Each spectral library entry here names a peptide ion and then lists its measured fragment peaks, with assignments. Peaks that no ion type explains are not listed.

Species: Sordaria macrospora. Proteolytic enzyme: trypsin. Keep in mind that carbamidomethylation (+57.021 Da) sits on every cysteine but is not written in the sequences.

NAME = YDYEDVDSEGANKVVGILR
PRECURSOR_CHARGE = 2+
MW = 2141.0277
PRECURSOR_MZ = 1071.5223
#ProductMz	intensity	annotation
1357.74	100.0	y13
1242.72	84.5	y12
1026.64	83.4	y10
458.31	51.7	y4
557.38	44.4	y5
1456.81	39.6	y14
408.14	33.2	int(DYE)
1155.68	32.0	y11
1571.84	30.1	y15
686.23	30.0	b5
656.44	29.9	y6
898.58	29.5	y8
279.10	28.3	b2
175.12	23.3	y1
442.16	21.0	b3
288.20	17.5	y2
523.17	15.8	int(DYED)
932.47	14.1	y17²⁺
293.11	14.1	int(YE)
969.62	13.7	y9
784.55	12.8	y7
900.32	12.7	b7
571.20	12.6	b4
251.10	11.2	a2
785.30	9.9	b6
668.22	4.9	b5-H2O
//
Certainty: 99%

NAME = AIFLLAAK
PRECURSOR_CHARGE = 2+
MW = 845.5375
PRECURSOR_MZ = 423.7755
#ProductMz	intensity	annotation
157.13	100.0	a2
86.10	55.6	immonium L/I
662.42	36.2	y6
185.13	23.1	b2
402.27	19.9	y4
120.08	19.6	immonium F
289.19	17.0	y3
261.16	15.1	int(IF)
233.16	13.6	int(IF-CO)
374.24	13.2	int(IFL)
515.35	11.6	y5
218.15	10.0	y2
147.11	6.5	y1
332.20	5.9	b3
445.28	5.7	b4
129.10	5.1	y1-H2O
298.21	3.1	int(LLA)
200.14	2.3	y2-H2O
256.17	2.3	int(LAA)
417.29	2.1	a4
201.12	1.7	y2-NH3
227.17	1.7	int(LL)
130.09	1.6	y1-NH3
84.08	1.5	immonium K-NH3
//
Certainty: 99%

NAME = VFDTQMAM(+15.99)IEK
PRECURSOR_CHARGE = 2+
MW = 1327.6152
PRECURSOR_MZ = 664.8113
#ProductMz	intensity	annotation
219.15	100.0	a2
120.08	97.6	immonium F
1018.49	48.3	y9-CH4SO
1082.48	47.7	y9
738.35	35.5	y6
247.14	26.8	b2
129.10	24.2	y1-H2O
967.46	22.3	y8
147.11	19.7	y1
607.31	19.2	y5
866.41	17.3	y7
362.17	16.3	b3
674.36	15.7	y6-CH4SO
1229.55	11.1	y10
536.28	10.6	y4
//
Certainty: 90%

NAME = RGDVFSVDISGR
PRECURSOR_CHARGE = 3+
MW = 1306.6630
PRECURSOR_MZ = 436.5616
#ProductMz	intensity	annotation
547.28	100.0	y5
644.31	50.3	b6-H2O
432.26	42.6	y4
428.22	41.7	b4
662.32	38.8	b6
120.08	38.7	immonium F
319.17	36.0	y3
575.29	30.1	b5
329.16	27.1	b3
733.39	21.1	y7
876.42	20.6	b8
634.33	14.0	a6
201.12	13.4	int(IS)
646.35	13.0	y6
159.11	10.5	int(SV-CO)
302.14	8.3	y3-NH3
175.12	8.3	y1
232.14	6.8	y2
158.09	6.5	y1-NH3
187.11	4.6	int(SV)
229.12	3.2	int(DI)
761.39	3.1	b7
322.66	3.0	b6-H2O²⁺
715.37	3.0	y7-H2O
400.23	2.7	a4
529.27	2.7	y5-H2O
312.13	1.9	b3-NH3
112.09	1.9	immonium R-NH3
331.67	1.6	b6²⁺
//
Certainty: 99%